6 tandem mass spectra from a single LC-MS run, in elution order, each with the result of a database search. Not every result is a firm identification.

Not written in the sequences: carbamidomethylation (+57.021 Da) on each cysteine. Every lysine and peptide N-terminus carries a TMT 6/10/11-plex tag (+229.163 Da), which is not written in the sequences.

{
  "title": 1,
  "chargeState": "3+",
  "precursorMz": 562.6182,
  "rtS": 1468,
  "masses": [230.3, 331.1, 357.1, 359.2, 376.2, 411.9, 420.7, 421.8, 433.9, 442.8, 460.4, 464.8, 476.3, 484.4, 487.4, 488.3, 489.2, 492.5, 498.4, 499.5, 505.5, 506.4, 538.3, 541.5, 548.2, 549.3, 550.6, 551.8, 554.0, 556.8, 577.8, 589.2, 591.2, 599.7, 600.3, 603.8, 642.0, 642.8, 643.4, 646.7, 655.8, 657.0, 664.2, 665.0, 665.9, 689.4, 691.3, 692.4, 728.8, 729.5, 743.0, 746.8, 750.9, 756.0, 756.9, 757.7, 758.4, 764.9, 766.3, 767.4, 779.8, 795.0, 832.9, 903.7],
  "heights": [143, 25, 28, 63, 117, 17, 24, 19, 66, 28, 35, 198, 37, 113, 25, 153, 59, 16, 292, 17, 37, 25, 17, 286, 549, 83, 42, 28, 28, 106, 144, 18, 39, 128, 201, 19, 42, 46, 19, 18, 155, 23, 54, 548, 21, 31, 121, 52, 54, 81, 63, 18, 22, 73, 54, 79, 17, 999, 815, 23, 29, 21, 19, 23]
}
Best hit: EETPGTEWEK with a sodium ion in place of a proton (+21.982 Da) (unlocalised)
Reliability: 40%
Alternatives: none close
Measured neutral mass: 1684.833 Da
Ions assigned:
ion	m/z
y1	376.2
b2 or y2-NH3	488.3
b7++	498.4
y2	505.5
precursor-H2O+++	556.8
y8++	599.7
y3	691.3
y3 isotope	692.4

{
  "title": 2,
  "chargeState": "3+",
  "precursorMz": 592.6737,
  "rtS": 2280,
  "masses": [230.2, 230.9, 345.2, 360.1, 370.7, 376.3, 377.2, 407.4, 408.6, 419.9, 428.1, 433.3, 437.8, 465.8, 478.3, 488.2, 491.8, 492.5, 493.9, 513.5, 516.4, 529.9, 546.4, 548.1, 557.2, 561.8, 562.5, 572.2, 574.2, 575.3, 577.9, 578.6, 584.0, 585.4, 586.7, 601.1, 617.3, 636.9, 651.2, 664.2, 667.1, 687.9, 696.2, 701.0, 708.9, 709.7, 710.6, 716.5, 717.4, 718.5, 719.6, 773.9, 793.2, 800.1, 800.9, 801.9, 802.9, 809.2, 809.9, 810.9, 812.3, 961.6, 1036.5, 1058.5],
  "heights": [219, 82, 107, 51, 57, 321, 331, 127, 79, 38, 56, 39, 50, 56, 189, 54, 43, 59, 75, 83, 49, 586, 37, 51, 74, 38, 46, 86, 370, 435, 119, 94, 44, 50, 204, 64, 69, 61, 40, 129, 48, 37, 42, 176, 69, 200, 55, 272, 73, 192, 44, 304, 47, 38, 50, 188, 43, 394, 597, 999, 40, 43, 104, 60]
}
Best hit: DVLQHVDTIQK + a sodium ion in place of a proton (+21.982 Da) (site open)
Reliability: 90%
Alternatives: none close
From protein: Monoglyceride lipase (Mgll, O35678)
Measured neutral mass: 1774.999 Da
Ions assigned:
ion	m/z
b1	345.2
y1	376.3
y8+++	407.4
y10+++ or y6++	478.3
b7++	529.9
y7++	546.4
precursor-H2O+++	586.7
b9++	636.9
y9++	667.1
b10++	701.0
y10++	716.5
y4	718.5
y4 isotope	719.6
b7	1058.5

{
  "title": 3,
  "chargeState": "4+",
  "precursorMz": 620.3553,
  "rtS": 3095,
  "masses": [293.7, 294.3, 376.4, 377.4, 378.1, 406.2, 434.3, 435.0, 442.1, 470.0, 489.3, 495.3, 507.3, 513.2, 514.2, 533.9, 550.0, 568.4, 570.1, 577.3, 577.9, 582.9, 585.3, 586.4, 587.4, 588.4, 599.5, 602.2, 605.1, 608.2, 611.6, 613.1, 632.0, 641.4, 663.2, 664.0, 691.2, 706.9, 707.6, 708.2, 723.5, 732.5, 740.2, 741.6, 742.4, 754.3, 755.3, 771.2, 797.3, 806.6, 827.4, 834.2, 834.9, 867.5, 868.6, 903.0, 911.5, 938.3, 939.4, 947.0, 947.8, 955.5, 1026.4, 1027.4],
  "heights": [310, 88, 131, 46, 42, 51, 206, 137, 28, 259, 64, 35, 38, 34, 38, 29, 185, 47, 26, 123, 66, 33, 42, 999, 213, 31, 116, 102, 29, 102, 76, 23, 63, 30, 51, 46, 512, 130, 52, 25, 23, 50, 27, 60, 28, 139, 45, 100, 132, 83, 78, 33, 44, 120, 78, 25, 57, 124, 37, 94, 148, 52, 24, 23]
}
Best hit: PTSAPAIAQSQVTEGPGAPIK
Reliability: 99%
Alternatives: none close
From protein: Protein 4.1 (Epb41, P48193)
Measured neutral mass: 2477.392 Da
Order not fixed by the main ion series: P1-A6, T13-E14, G15-P19
Ions assigned:
ion	m/z
y3++ or b4++	293.7
y1	376.4
y1 isotope	377.4
y7++	435.0
b8++	470.0
y2	489.3
y9++	550.0
b10++	577.3
y3 or b4	586.4
y10++	599.5
b12++	691.2
y12++	706.9
b6	754.3
b6 isotope	755.3
y13++	771.2
y14++	806.6
b7	867.5
b18++ or y17++	947.0

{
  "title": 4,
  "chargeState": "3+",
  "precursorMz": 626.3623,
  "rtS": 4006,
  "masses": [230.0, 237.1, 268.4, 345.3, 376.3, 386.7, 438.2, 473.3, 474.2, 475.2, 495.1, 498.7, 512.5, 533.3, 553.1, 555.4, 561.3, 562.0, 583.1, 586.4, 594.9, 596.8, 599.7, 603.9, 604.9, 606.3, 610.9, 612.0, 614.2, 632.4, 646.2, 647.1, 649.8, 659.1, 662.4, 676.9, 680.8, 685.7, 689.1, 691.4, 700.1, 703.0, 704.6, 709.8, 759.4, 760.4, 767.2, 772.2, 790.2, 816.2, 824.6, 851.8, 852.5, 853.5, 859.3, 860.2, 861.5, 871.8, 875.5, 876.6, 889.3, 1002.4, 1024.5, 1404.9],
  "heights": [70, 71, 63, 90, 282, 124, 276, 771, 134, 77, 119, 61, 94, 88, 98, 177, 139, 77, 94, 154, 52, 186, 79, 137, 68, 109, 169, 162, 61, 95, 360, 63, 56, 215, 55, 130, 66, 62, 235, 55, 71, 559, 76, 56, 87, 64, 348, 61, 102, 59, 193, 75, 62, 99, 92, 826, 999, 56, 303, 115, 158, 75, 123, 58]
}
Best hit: not identified
Measured neutral mass: 1876.065 Da

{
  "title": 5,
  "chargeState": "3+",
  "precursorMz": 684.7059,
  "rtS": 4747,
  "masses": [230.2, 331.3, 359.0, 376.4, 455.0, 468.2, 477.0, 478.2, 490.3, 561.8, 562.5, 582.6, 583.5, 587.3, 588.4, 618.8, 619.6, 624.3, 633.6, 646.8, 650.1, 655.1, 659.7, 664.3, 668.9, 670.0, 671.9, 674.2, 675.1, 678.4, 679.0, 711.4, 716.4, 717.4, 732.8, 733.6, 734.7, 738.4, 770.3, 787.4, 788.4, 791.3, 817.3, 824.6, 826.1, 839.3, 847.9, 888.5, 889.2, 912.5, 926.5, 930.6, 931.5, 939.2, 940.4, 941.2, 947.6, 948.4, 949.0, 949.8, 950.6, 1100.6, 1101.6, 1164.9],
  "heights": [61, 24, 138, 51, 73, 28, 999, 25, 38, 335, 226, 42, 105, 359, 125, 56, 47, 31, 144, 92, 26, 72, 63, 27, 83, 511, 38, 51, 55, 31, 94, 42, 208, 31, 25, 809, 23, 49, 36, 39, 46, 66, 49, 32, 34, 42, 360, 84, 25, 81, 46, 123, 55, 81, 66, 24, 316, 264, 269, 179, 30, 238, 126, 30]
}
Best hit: ELDSITPDITPGWK with a sodium ion in place of a proton (+21.982 Da); the site is not settled
Reliability: 90%
Alternatives: none close
From protein: MICOS complex subunit Mic60 (Immt, Q8CAQ8)
Measured neutral mass: 2051.096 Da
Ions assigned:
ion	m/z
a1	331.3
y4++	359.0
y1	376.4
b8++	561.8
y2	562.5
b3	587.3
b3 isotope	588.4
y9++	633.6
b10++	668.9
precursor-H2O+++	679.0
y4	716.4
y11++	733.6
b5	787.4
y13++	847.9
b6	888.5
y6-H2O	912.5
y6	930.6
y6 isotope	931.5

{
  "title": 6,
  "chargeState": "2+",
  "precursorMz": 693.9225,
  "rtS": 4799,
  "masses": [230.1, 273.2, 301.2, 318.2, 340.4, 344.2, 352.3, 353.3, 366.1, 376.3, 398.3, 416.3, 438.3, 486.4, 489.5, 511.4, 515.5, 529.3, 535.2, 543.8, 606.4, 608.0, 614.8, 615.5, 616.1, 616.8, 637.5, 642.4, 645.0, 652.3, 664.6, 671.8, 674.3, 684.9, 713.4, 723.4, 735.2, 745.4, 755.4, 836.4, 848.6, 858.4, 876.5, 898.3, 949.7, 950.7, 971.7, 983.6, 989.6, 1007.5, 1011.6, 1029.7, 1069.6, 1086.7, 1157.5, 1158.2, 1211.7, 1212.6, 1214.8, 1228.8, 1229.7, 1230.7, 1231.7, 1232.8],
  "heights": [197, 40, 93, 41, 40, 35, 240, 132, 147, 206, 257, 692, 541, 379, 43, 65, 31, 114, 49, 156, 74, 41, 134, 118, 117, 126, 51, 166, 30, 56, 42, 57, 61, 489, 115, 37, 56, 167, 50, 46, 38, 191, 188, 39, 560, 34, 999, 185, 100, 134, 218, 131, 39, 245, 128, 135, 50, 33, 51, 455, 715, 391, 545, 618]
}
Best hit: unassigned
Measured neutral mass: 1385.830 Da

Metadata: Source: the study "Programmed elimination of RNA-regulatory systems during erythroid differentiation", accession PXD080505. Species listed for the study: Homo sapiens and Mus musculus. Sample conditions: material: sorted blood reticulocytes; method: TMT multiplexed, SPS-MS3 with FAIMS; fraction: BPRP fraction 05. The peptides result from digestion with trypsin. The peptide ions were fragmented by CID. Expect fragment mass errors of up to 0.5 m/z.